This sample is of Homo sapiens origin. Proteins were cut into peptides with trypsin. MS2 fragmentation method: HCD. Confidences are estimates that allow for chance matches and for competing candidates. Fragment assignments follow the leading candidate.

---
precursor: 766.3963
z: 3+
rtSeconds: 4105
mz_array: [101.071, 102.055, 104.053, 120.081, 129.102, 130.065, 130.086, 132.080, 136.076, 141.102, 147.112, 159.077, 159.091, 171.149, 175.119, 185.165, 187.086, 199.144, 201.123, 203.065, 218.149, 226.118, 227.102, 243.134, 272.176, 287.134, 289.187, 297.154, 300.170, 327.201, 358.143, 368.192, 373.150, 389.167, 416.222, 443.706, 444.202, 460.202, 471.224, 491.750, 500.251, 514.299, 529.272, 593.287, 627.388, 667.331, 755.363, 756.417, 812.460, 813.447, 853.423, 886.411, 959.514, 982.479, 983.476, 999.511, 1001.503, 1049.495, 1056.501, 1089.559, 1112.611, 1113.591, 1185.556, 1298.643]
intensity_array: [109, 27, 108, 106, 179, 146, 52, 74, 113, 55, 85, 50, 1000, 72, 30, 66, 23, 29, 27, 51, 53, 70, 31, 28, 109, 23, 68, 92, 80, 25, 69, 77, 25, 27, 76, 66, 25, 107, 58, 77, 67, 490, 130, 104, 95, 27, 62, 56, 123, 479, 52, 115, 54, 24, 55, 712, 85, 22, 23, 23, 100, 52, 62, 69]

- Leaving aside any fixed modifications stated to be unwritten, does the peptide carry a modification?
  None to report.

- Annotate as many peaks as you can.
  {"y1 +K": 147.112, "y2 +A": 218.149, "y3 +A": 289.187, "y5 +PQ": 514.299, "y6 +L": 627.388, "y7 +E": 756.417, "y8 +G": 813.447, "y10 +LW": 1112.611, "b2 +TG": 159.077, "b3 +Q": 287.134, "b5 +KN": 529.272, "b7 +PE": 755.363, "b8 +M": 886.411, "b8 2+": 443.706, "b9 +L": 999.511, "b9 2+": 500.251, "b10 +W": 1185.556, "b10 2+": 593.287, "b11 +L": 1298.643, "y1-H2O": 129.102, "y1-NH3": 130.086, "y2-NH3": 201.123, "y9-NH3 2+": 491.750, "y19-H2O 2+": 1089.559, "b9-NH3": 982.479, "int PQ": 226.118, "int PE": 227.102, "int EL": 243.134, "int LW-CO": 272.176, "int PQA": 297.154, "int LW": 300.170, "int PEM": 358.143, "int PQAA": 368.192, "int WGE": 373.150, "int PEML": 471.224, "immonium Q": 101.071, "immonium E": 102.055, "immonium M": 104.053, "immonium W": 159.091}

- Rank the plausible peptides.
  TGQKNPEMLWLWGELPQAAK, 0.99

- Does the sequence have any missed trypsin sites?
  No cut occurred after K4, so the count is 1.

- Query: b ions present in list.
  b2, b3, b5, b7, b8, b9, b10 and b11.

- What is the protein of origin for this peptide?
  Phosphatidate phosphatase LPIN1 (LPIN1, Q14693), residues 264 to 283.